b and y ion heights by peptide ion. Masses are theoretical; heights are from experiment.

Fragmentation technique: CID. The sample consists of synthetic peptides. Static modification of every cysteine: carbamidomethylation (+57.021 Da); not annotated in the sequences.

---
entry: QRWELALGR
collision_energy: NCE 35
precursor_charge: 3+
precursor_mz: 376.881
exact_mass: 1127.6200
productMz: [143.087, 173.116, 175.119, 208.634, 232.140, 236.127, 265.176, 285.167, 300.648, 329.698, 345.224, 357.190, 392.709, 416.262, 422.737, 449.251, 471.246, 477.761, 500.788, 529.346, 600.289, 713.373, 784.410]
i: [1, 9, 9, 14, 51, 1, 14, 5, 24, 5, 100, 59, 55, 80, 6, 23, 4, 4, 5, 17, 24, 11, 7]
ion: ["b2++", "y3++", "y1", "y4++", "y2", "b3++", "y5++", "b2", "b4++", "y6++", "y3", "b5++", "b6++", "y4", "y7++", "b7++", "b3", "b8++", "y8++", "y5", "b4", "b5", "b6"]

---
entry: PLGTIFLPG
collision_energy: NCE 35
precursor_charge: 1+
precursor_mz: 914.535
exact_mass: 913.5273
productMz: [369.213, 482.297, 629.366, 742.450, 839.503]
i: [4, 7, 37, 100, 6]
ion: ["b4", "b5", "b6", "b7", "b8"]

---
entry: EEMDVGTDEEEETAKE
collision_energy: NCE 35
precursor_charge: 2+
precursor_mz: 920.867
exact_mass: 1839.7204
productMz: [276.155, 347.193, 390.133, 448.240, 505.160, 540.222, 577.283, 604.228, 661.250, 668.791, 706.325, 726.305, 762.297, 791.825, 835.368, 847.341, 856.346, 877.324, 964.411, 1006.367, 1079.438, 1135.410, 1180.485, 1237.507, 1264.452, 1336.575, 1393.495, 1451.602, 1494.542, 1565.580, 1582.642]
i: [2, 5, 3, 11, 19, 1, 9, 19, 5, 2, 10, 7, 5, 13, 9, 7, 4, 8, 10, 3, 18, 4, 15, 100, 4, 16, 6, 7, 5, 11, 2]
ion: ["y2", "y3", "b3", "y4", "b4", "y9++", "y5", "b5", "b6", "y12++", "y6", "y13++", "b7", "y14++", "y7", "b15++", "y15++", "b8", "y8", "b9", "y9", "b10", "y10", "y11", "b11", "y12", "b12", "y13", "b13", "b14", "y14"]

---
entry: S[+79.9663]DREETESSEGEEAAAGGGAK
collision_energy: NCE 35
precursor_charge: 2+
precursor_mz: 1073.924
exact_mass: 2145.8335
productMz: [332.193, 389.214, 439.134, 460.251, 531.289, 568.176, 602.326, 697.219, 731.368, 798.267, 808.783, 844.302, 860.411, 917.432, 927.309, 932.911, 936.842, 990.425, 1000.871, 1014.341, 1046.475, 1101.373, 1133.507, 1220.539, 1230.416, 1349.582, 1416.480, 1450.629, 1545.522, 1579.672, 1616.560, 1687.597, 1708.714, 1758.634]
i: [1, 4, 4, 7, 4, 2, 9, 3, 9, 2, 1, 2, 3, 21, 8, 100, 2, 35, 5, 3, 5, 1, 8, 17, 7, 4, 3, 10, 3, 3, 2, 2, 4, 5]
ion: ["y4", "y5", "b3", "y6", "y7", "b4", "y8", "b5", "y9", "b6", "b14++", "b15++", "y10", "y11", "b7", "y19++", "b18++", "y20++", "b20++", "b8", "y12", "b9", "y13", "y14", "b10", "y15", "b12", "y16", "b13", "y17", "b14", "b15", "y18", "b16"]

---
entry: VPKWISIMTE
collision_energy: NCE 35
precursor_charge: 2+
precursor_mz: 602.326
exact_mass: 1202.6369
productMz: [197.128, 249.108, 325.223, 356.213, 380.149, 412.755, 478.275, 493.233, 504.265, 511.303, 528.799, 552.792, 580.265, 624.387, 693.349, 711.419, 824.503, 879.428, 955.543, 1007.523, 1056.591, 1104.576]
i: [2, 49, 6, 2, 36, 4, 9, 26, 2, 14, 23, 100, 57, 64, 7, 23, 79, 12, 96, 17, 23, 7]
ion: ["b2", "y2", "b3", "b6++", "y3", "b7++", "b8++", "y4", "y8++", "b4", "b9++", "y9++", "y5", "b5", "y6", "b6", "b7", "y7", "b8", "y8", "b9", "y9"]

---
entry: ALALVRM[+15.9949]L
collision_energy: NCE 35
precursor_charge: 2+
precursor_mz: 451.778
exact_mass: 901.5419
productMz: [185.128, 256.166, 279.137, 324.199, 359.718, 369.250, 386.231, 416.260, 435.238, 468.318, 534.307, 624.419, 647.391, 718.428, 771.455]
i: [42, 40, 9, 4, 24, 36, 33, 5, 46, 23, 84, 12, 45, 100, 10]
ion: ["b2", "b3", "y2", "y5++", "y6++", "b4", "b7++", "y7++", "y3", "b5", "y4", "b6", "y5", "y6", "b7"]

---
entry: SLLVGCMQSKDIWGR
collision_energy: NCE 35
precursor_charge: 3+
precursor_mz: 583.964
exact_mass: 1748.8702
productMz: [201.123, 314.207, 413.276, 418.220, 431.233, 470.297, 495.262, 531.304, 552.781, 560.782, 610.294, 630.328, 640.797, 646.331, 666.836, 669.308, 718.842, 759.876, 761.368, 775.384, 889.427]
i: [10, 16, 11, 11, 3, 2, 1, 3, 2, 2, 6, 1, 5, 3, 11, 78, 72, 3, 2, 100, 2]
ion: ["b2", "b3", "b4", "y3", "y7++", "b5", "y8++", "y4", "b10++", "y9++", "b11++", "b6", "y10++", "y5", "b12++", "y11++", "y12++", "b13++", "b7", "y13++", "b8"]

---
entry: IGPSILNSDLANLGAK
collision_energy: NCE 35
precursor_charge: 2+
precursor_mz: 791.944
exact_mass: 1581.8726
productMz: [275.171, 355.198, 388.255, 468.282, 502.298, 573.336, 581.366, 686.420, 695.409, 706.891, 735.402, 782.441, 801.446, 888.479, 897.468, 1002.521, 1010.552, 1081.589, 1115.605, 1195.632, 1228.690, 1308.716, 1315.722, 1436.774]
i: [4, 2, 4, 8, 10, 11, 7, 13, 3, 100, 24, 11, 12, 29, 6, 60, 3, 4, 83, 3, 11, 5, 3, 2]
ion: ["y3", "b4", "y4", "b5", "y5", "y6", "b6", "y7", "b7", "y14++", "y15++", "b8", "y8", "y9", "b9", "y10", "b10", "b11", "y11", "b12", "y12", "b13", "y13", "b15"]

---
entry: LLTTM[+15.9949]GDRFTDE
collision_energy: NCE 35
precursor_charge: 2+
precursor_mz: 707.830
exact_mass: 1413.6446
productMz: [227.175, 263.087, 328.223, 364.135, 391.669, 420.180, 429.271, 452.731, 493.698, 511.203, 526.266, 544.222, 576.306, 594.745, 633.328, 634.303, 651.288, 667.305, 748.355, 782.332, 839.353, 904.456, 986.388, 1051.524, 1087.436, 1152.572, 1188.484, 1267.599, 1301.568]
i: [9, 19, 11, 12, 6, 2, 6, 2, 9, 25, 8, 13, 36, 57, 6, 100, 15, 31, 10, 9, 63, 45, 36, 35, 35, 45, 59, 7, 2]
ion: ["b2", "y2", "b3", "y3", "y6++", "y7++", "b4", "b8++", "y8++", "y4", "b9++", "y9++", "b5", "y10++", "b6", "b11++", "y11++", "y5", "b7", "y6", "y7", "b8", "y8", "b9", "y9", "b10", "y10", "b11", "y11"]

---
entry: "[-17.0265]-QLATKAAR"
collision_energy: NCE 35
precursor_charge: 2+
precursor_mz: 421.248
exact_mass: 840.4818
productMz: [175.119, 223.148, 225.123, 246.156, 263.155, 273.672, 296.160, 298.674, 309.190, 317.193, 334.192, 365.732, 397.208, 445.288, 525.303, 546.336, 596.340, 617.373, 667.377]
i: [23, 4, 7, 32, 2, 27, 12, 3, 28, 100, 4, 14, 24, 64, 3, 30, 12, 11, 7]
ion: ["y1", "y4++", "b2", "y2", "b5++", "y5++", "b3", "b6++", "y6++", "y3", "b7++", "y7++", "b4", "y4", "b5", "y5", "b6", "y6", "b7"]

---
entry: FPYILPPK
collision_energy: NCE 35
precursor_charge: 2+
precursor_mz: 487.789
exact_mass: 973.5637
productMz: [244.166, 245.128, 341.218, 408.192, 414.255, 454.302, 521.276, 567.386, 634.360, 730.450, 731.413, 827.503, 828.465]
i: [4, 11, 37, 6, 100, 17, 6, 11, 19, 40, 22, 9, 6]
ion: ["y2", "b2", "y3", "b3", "y7++", "y4", "b4", "y5", "b5", "y6", "b6", "y7", "b7"]

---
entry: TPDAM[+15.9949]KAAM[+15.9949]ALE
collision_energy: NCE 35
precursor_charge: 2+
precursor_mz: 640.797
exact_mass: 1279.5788
productMz: [199.108, 261.145, 314.135, 332.182, 385.172, 448.714, 475.210, 479.217, 484.233, 510.728, 532.207, 541.746, 550.254, 567.270, 590.273, 621.291, 660.302, 731.339, 749.386, 802.376, 896.422, 949.412, 967.459, 1020.449, 1082.486, 1133.533]
i: [1, 5, 3, 5, 3, 2, 5, 12, 3, 34, 11, 2, 4, 100, 14, 2, 5, 6, 7, 9, 9, 10, 4, 14, 4, 3]
ion: ["b2", "y2", "b3", "y3", "b4", "y8++", "b9++", "y4", "y9++", "b10++", "b5", "y10++", "y5", "b11++", "y11++", "y6", "b6", "b7", "y7", "b8", "y8", "b9", "y9", "b10", "y10", "b11"]

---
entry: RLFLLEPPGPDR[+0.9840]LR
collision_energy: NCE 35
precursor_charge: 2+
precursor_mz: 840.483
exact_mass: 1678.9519
productMz: [288.203, 406.225, 417.261, 445.288, 454.751, 512.303, 519.272, 530.345, 575.814, 618.343, 632.356, 643.429, 657.368, 696.885, 705.891, 714.389, 753.427, 762.433, 772.472, 811.442, 908.495, 1037.537, 1150.621, 1263.706, 1392.763, 1410.774, 1505.848, 1523.858]
i: [7, 3, 1, 17, 27, 3, 1, 1, 2, 2, 4, 10, 1, 5, 15, 5, 6, 66, 3, 51, 100, 4, 2, 2, 4, 2, 7, 1]
ion: ["y2", "y7++", "b3", "y3", "y8++", "b9++", "y9++", "b4", "y10++", "b11++", "y11++", "b5", "y5", "b12++", "y12++", "y6", "b13++", "y13++", "b6", "y7", "y8", "y9", "y10", "y11", "b12", "y12", "b13", "y13"]

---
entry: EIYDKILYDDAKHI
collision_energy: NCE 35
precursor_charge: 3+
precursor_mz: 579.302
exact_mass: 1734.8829
productMz: [199.132, 234.650, 243.134, 269.161, 292.164, 349.677, 381.705, 397.256, 406.197, 431.209, 468.293, 487.751, 519.779, 521.224, 544.293, 583.320, 608.340, 634.806, 665.854, 670.324, 698.347, 734.372, 747.385, 762.403, 802.901, 803.927, 861.410, 875.487, 974.494]
i: [2, 8, 6, 10, 12, 8, 4, 8, 4, 32, 12, 48, 8, 28, 20, 8, 24, 4, 32, 4, 36, 6, 100, 4, 56, 16, 22, 2, 4]
ion: ["y3++", "y4++", "b2", "y2", "y5++", "y6++", "b6++", "y3", "b3", "y7++", "y4", "y8++", "b8++", "b4", "y9++", "y5", "y10++", "b10++", "y11++", "b11++", "y6", "b12++", "y12++", "b6", "b13++", "y13++", "y7", "b7", "y8"]